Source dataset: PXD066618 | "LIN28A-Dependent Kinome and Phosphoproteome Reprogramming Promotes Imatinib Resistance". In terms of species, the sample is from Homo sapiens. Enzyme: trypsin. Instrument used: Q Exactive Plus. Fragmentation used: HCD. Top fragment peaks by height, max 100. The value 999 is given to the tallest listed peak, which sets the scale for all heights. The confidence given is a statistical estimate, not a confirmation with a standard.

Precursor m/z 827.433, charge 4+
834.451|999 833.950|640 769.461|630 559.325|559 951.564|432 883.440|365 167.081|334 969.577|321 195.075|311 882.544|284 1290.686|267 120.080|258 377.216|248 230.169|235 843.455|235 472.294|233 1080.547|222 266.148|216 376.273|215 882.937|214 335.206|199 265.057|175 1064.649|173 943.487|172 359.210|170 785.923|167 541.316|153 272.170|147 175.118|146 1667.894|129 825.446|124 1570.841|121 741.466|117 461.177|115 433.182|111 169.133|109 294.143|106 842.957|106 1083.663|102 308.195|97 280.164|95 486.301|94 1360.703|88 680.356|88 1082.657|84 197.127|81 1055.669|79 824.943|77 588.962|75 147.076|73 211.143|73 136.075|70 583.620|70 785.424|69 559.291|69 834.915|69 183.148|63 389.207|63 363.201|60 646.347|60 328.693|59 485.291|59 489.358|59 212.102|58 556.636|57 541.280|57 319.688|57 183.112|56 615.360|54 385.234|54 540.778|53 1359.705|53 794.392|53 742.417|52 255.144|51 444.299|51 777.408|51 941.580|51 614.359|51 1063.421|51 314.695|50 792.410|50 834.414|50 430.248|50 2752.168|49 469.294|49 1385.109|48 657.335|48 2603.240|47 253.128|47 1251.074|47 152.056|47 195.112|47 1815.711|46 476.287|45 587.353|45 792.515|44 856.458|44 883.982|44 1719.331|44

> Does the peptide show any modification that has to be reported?
Affirmative: a TMT 6/10/11-plex tag on the N-terminus, phosphorylation on S10 and phosphorylation on S16.

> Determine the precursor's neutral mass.
3305.703 Da, found by subtracting 1.00728 from the m/z and multiplying the difference by 4.

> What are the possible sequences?
(+229.16)-ELSPLISLPS(+79.97)PVPPLS(+79.97)PIHSNQQTLPR
Reliability: high

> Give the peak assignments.
y1: 175.118
y2: 272.170
y4: 486.301
y5: 614.359
y6: 742.417
y7: 856.458
y8: 943.487
y9: 1080.547
y9 2+: 540.778
y11: 1290.686
y14 2+: 834.414
y15 2+: 882.937
y15 3+: 588.962
b1: 359.210
b2: 472.294
b3: 559.325
b5: 769.461
b6: 882.544
b7: 969.577
b8: 1082.657
y2-NH3: 255.144
y6-NH3 2+: 363.201
y12-H3PO4: 1359.705
y12-H3PO4 2+: 680.356
y14-H3PO4 2+: 785.424
y15-H3PO4 2+: 833.950
b3-H2O: 541.316
b7-H2O: 951.564
b8-H2O: 1064.649
a2: 444.299
a5: 741.466
a7: 941.580
internal PV-CO: 169.133
internal PL-CO: 183.148
internal PP: 195.112
internal PV: 197.127
internal PL: 211.143
internal PS(+79.97): 265.057
internal PPL: 308.195
internal PS(+79.97)PV: 461.177
cleaved tag: 230.169
y9 2+ isotope: 541.280
y15-H3PO4 2+ isotope: 834.451
y14 2+ isotope: 834.915
y15 2+ isotope: 883.440
b8 isotope: 1083.663
y12-H3PO4 isotope: 1360.703